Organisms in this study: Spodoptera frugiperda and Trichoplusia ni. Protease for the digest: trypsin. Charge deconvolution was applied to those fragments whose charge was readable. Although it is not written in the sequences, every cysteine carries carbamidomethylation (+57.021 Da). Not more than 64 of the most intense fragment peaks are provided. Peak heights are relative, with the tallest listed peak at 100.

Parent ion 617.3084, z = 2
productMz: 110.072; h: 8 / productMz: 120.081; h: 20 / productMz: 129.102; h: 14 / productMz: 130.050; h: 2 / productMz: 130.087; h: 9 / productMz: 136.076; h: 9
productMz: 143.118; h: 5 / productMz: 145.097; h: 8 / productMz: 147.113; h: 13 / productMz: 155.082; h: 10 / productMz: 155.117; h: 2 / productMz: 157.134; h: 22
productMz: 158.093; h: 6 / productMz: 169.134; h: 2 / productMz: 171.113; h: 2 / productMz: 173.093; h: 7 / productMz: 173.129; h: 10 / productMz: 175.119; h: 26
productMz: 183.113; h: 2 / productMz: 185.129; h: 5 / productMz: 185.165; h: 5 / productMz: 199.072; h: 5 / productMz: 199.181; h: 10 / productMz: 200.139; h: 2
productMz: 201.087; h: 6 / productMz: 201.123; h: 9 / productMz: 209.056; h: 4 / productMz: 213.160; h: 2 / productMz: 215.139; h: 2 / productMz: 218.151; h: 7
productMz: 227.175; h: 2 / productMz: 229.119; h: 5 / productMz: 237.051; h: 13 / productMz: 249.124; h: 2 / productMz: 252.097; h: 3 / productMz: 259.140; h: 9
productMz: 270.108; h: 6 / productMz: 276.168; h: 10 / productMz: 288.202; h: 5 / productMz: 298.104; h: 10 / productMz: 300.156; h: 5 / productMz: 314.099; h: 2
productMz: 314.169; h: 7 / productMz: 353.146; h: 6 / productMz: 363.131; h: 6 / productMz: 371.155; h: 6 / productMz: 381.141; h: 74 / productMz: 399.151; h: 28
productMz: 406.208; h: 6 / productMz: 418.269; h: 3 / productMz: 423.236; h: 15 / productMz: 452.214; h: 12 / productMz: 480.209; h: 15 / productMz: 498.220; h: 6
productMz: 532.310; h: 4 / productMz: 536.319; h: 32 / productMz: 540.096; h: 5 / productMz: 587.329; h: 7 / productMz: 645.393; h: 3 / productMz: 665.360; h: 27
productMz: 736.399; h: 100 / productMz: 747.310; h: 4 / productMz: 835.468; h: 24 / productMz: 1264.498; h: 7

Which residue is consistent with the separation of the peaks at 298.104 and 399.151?
The distance between the peaks is 101.047, which fits the residue mass of threonine (T), 101.048.

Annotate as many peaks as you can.
175.119: y(1)
276.168: y(2)
423.236: y(3)
536.319: y(4)
665.360: y(5)
736.399: y(6)
835.468: y(7)
298.104: b(3)
399.151: b(4)
498.220: b(5)
158.093: y(1)-NH3
259.140: y(2)-NH3
406.208: y(3)-NH3
209.056: b(2)-H2O
381.141: b(4)-H2O
480.209: b(5)-H2O
199.072: a(2)
270.108: a(3)
371.155: a(4)
143.118: internal VA-CO
145.097: internal AT-CO
155.082: internal AT-H2O
171.113: internal VA
173.093: internal AT
173.129: internal TV-CO
183.113: internal TV-H2O
201.087: internal AE
201.123: internal TV
249.124: internal FT
300.156: internal VAE
314.169: internal AEL
120.081: imm F

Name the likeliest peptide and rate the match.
{"[-17.0265]-QDATVAELFTR": "very high, 99%"}

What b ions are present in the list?
b3, b4 and b5.

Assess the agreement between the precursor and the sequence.
That is an error of -1.2 ppm, since the calculated m/z is 617.3091.

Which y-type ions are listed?
y1, y2, y3, y4, y5, y6 and y7.